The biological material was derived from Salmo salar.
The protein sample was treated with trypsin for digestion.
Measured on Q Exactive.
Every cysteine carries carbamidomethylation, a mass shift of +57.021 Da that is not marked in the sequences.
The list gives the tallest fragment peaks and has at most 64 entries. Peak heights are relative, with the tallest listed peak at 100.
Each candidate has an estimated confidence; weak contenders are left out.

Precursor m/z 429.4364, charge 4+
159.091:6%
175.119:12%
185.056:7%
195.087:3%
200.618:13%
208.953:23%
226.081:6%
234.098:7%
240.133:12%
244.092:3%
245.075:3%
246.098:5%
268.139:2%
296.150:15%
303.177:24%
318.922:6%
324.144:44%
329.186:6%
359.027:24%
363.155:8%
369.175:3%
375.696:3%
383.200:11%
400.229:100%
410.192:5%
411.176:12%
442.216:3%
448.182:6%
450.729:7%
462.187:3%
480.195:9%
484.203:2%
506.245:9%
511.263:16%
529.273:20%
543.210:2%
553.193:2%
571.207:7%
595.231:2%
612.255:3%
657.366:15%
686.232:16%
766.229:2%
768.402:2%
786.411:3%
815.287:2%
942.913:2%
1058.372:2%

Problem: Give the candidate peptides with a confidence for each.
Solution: HWSCDENEKEPGAR 99%

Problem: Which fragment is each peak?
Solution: immonium W 159.091, y1 175.119, y4^2+ 200.618, internal-EN-H2O 226.081, internal-EN 244.092, internal-DE 245.075, a2 296.150, y3 303.177, b2 324.144, y6^2+ 329.186, y4-NH3 383.200, y4 400.229, b3 411.176, y8-NH3^2+ 442.216, y8^2+ 450.729, y9-H2O^2+ 506.245, y5-H2O 511.263, y5 529.273, a4 543.210, b4-H2O 553.193, b4 571.207, y6 657.366, b5 686.232, y7-H2O 768.402, y7 786.411, b8 1058.372